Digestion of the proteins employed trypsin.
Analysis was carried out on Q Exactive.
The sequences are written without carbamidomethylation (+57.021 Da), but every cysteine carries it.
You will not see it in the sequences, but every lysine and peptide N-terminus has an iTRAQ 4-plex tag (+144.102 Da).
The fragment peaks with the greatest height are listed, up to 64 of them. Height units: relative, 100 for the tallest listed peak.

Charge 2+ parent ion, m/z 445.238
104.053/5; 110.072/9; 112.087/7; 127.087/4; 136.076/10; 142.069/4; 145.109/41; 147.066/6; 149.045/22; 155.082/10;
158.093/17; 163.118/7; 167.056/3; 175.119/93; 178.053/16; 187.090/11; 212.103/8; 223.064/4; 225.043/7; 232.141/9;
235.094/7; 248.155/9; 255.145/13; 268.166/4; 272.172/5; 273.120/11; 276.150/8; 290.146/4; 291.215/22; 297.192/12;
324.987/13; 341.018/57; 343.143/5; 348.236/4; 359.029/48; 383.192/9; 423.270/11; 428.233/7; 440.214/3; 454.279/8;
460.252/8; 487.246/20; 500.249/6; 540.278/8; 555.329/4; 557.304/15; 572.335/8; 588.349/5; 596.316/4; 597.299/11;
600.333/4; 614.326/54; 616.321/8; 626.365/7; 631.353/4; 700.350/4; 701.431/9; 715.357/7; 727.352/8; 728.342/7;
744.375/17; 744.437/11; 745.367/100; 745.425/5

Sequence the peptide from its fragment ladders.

The precursor at m/z 445.238, charge 2+, has a neutral mass of 888.461 Da.

y ions: C-terminus first, starting mass water plus a proton (19.018):
y1 175.119: +156.101 = R
y2 290.146: +115.027 = D
y4 460.252: +170.106 = a gap consistent with A + V, or G + L/I
y5 557.304: +97.052 = P
y6 614.326: +57.022 = G
Step from the final y ion to the whole peptide (MH+): 275.14 = M with the terminal +144.10

b series, N-terminal end first, starting from the mass of a proton (1.007):
b1 276.150: +275.143 = M with the terminal +144.10
b 487.246: +211.096 = a gap consistent with N + P
b 600.333: +113.087 = L/I
b 715.357: +115.024 = D
Remaining mass between the last b ion and MH+ - H2O: 156.10 = R

Given the precursor mass, the b ion at 487.246 and the y ion at 460.252 break bonds that are 57.02 apart: G

This spectrum was matched to MGPGIDR, which has a computed mass of 888.461 Da. Note that the steps do not separate L from I.

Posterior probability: 99%
Ion assignments:
175.119  y1
614.326  y6
145.109  whole tag
487.246  b4
158.093  y1-NH3
557.304  y5
597.299  y6-NH3
273.120  y2-NH3
383.192  internal PGID
248.155  a1
276.150  b1
540.278  y5-NH3
572.335  a5
460.252  y4
212.103  internal GPG
112.087  imm. R-NH3
715.357  b6
104.053  imm. M
290.146  y2
596.316  y6-H2O
600.333  b5
268.166  internal PGI